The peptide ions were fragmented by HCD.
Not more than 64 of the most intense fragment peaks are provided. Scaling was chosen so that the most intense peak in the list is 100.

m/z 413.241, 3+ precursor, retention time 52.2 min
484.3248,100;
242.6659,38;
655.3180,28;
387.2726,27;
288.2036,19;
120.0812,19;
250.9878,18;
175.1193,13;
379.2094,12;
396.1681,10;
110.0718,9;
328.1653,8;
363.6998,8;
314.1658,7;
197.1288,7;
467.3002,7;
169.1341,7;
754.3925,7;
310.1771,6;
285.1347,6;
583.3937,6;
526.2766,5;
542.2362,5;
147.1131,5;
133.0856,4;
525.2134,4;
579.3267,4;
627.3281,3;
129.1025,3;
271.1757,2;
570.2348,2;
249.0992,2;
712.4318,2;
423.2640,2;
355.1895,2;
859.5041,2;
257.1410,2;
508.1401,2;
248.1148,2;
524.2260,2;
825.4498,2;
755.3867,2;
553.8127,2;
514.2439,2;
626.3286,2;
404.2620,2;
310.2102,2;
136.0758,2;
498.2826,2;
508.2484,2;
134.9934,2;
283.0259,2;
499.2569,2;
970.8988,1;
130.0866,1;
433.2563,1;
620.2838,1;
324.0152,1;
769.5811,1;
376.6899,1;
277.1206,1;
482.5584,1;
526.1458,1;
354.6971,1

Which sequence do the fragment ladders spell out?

Taking the precursor at m/z 413.241 with its charge of 3+, we get a neutral mass of 1236.701 Da.

The y ladder begins at 19.018 (water plus a proton) and is read from the C-terminus:
y1 175.1193: +156.1015 = R
y2 288.2036: +113.0843 = L/I
y3 387.2726: +99.0690 = V
y4 484.3248: +97.0522 = P
y5 583.3937: +99.0689 = V
y6 712.4318: +129.0381 = E
y7 859.5041: +147.0723 = F
Intact peptide (MH+) less the final y ion: 378.20 = a stretch of undetermined residues

b series read N-terminus first; origin at a proton (1.007):
b? 379.2094: +378.2021 = a stretch of undetermined residues
b? 526.2766: +147.0672 = F
b? 655.3180: +129.0414 = E
b? 754.3925: +99.0745 = V

Together the steps give [378.2021]FEVPVLR, with each open stretch written as its mass. Leu and Ile weigh the same, so both are written L.

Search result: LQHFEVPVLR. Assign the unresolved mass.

LQH accounts for the 378.2021 gap (calc. 378.202).
Its calculated mass is 1236.698 Da, and the precursor gives 1236.701.

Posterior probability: 99%
Peak assignments: 175.1193 -> y1+, 288.2036 -> y2+, 387.2726 -> y3+, 484.3248 -> y4+, 242.6659 -> y4++, 583.3937 -> y5+, 712.4318 -> y6+, 859.5041 -> y7+, 379.2094 -> b3+, 526.2766 -> b4+, 655.3180 -> b5+, 328.1653 -> b5++, 754.3925 -> b6+, 271.1757 -> y2-NH3+, 467.3002 -> y4-NH3+, 553.8127 -> y9-H2O++, 498.2826 -> a4+, 627.3281 -> a5+, 169.1341 -> int VP-CO, 197.1288 -> int VP, 257.1410 -> int HF-CO, 277.1206 -> int FE, 285.1347 -> int HF, 310.2102 -> int PVL, 542.2362 -> int QHFE, 110.0718 -> H immonium, 120.0812 -> F immonium